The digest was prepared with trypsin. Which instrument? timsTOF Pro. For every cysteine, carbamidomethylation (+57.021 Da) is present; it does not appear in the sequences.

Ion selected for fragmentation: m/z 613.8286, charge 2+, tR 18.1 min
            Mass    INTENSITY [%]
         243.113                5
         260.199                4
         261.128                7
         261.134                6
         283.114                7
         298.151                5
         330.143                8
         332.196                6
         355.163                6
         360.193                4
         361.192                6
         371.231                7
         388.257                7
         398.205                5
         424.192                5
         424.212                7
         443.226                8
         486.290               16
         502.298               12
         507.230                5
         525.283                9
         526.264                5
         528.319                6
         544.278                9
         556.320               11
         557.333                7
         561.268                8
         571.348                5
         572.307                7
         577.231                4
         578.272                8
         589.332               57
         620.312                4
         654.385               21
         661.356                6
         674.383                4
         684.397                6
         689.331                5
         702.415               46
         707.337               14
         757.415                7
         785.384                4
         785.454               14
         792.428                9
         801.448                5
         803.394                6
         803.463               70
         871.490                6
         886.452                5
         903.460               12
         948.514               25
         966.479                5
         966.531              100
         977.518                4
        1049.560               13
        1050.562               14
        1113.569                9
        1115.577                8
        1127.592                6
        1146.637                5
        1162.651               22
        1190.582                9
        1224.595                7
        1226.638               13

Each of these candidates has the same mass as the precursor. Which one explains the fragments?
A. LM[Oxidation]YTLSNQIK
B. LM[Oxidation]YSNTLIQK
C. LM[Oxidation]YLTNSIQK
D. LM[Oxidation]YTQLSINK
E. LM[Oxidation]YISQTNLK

Answer A: LM[Oxidation]YTLSNQIK. Looking at matched b and y ions, we get 10 for A, 6 for B, 7 for C, 7 for D and 6 for E.

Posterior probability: 99%
Peaks accounted for:
260.20 y2
388.26 y3
502.30 y4
589.33 y5
702.42 y6
803.46 y7
966.53 y8
1113.57 y9
261.13 b2
424.19 b3
371.23 y3-NH3
572.31 y5-NH3
684.40 y6-H2O
785.45 y7-H2O
948.51 y8-H2O
1049.56 y9-CH4SO
243.11 b2-H2O
360.19 b3-CH4SO
507.23 b4-H2O
620.31 b5-H2O
661.36 b6-CH4SO
707.34 b6-H2O
903.46 b8-CH4SO
330.14 int. SNQ
443.23 int. LSNQ
1050.56 y9-CH4SO M+1